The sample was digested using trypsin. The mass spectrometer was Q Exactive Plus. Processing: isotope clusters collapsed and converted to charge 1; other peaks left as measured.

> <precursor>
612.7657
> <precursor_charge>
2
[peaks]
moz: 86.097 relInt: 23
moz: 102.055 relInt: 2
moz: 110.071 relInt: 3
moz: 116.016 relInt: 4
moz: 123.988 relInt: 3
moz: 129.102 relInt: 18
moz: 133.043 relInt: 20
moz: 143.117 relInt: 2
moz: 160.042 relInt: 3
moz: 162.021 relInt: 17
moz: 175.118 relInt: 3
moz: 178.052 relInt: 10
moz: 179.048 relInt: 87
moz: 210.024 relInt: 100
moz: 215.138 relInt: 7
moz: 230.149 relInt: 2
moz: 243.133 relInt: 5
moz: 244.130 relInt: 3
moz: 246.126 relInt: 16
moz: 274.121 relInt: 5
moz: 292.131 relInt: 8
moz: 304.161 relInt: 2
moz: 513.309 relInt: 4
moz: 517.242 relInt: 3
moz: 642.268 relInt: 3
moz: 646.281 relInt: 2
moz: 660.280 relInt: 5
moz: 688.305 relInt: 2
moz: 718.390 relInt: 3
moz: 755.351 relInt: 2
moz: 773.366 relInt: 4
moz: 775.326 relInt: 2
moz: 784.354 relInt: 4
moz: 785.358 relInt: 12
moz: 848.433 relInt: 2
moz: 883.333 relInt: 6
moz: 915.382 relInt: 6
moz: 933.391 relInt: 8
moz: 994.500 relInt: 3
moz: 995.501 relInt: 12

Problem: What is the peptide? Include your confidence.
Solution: C(cam)IKDEETGLC(cam) (almost certain, 99%)

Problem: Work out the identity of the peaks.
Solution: [(179.048, "y1+"), (86.097, "Imm-L/I"), (133.043, "a1+"), (246.126, "a2+"), (292.131, "y2+"), (933.391, "b8+"), (915.382, "b8-H2O+"), (274.121, "b2+"), (517.242, "b4+"), (244.130, "KD internal"), (102.055, "Imm-E"), (775.326, "b6+"), (646.281, "b5+")]

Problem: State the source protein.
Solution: Desmoplakin (DSP, P15924), residues 2433 to 2442.

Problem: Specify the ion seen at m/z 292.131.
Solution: The ion y2+ gives the peak at m/z 292.131; it corresponds to the last 2 residues (LC), charge 1+.

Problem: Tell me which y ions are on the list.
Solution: y1 and y2.